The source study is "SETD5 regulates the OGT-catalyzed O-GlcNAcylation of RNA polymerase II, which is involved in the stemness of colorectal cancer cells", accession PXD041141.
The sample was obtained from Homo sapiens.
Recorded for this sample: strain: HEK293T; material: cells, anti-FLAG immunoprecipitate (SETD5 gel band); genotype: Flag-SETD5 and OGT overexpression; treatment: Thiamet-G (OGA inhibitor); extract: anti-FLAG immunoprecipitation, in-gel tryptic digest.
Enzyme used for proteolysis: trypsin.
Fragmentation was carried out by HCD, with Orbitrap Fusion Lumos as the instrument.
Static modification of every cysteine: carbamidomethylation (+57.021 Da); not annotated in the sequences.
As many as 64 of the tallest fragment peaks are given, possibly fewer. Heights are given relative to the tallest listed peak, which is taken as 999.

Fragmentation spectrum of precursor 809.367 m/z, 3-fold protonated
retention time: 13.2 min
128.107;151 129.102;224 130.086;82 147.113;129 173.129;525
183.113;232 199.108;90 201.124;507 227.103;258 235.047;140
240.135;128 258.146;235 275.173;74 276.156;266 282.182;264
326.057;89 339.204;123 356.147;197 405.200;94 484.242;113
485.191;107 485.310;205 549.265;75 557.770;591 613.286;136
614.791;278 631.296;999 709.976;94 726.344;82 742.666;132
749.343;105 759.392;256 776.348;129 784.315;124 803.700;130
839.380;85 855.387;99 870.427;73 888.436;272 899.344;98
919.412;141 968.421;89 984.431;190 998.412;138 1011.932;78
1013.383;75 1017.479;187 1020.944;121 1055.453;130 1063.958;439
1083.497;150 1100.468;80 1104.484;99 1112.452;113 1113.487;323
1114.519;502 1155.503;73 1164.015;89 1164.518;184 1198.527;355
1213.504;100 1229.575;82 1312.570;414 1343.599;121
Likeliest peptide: VTVSSDHEEVDNPEEKPEEEK
Chance of being right: 99%
Elemental formula: C100H156N26O44 | Calculated mass: 2425.0769 Da | Order not shown by the fragments: S4-D6, P17-E18
Assignments: 129.102 = y1-H2O | 130.086 = y1-NH3 | 147.113 = y1 | 173.129 = a2 | 183.113 = b2-H2O | 199.108 = internal PE-CO | 201.124 = b2 | 227.103 = internal PE | 258.146 = y2-H2O | 276.156 = y2 | 282.182 = b3-H2O | 356.147 = internal PEE | 405.200 = y3 | 484.242 = internal PEEK | 485.191 = internal PEEE | 557.770 = y9^2 | 613.286 = y5-H2O | 614.791 = y10^2 | 631.296 = y5 | 726.344 = b7 | 742.666 = y19^3 | 759.392 = y6 | 776.348 = y20^3 | 803.700 = precursor-NH3^3 | 855.387 = b8 | 870.427 = y7-H2O | 888.436 = y7 | 919.412 = y15^2 | 968.421 = y16-NH3^2 | 984.431 = b9 | 1011.932 = y17-NH3^2 | 1017.479 = y8 | 1055.453 = y18-NH3^2 | 1063.958 = y18^2 | 1083.497 = b10 | 1104.484 = y19-H2O^2 | 1113.487 = y19^2 | 1155.503 = y20-NH3^2 | 1164.015 = y20^2 | 1164.518 = y20^2 13C | 1198.527 = b11 | 1312.570 = b12 | 1343.599 = y11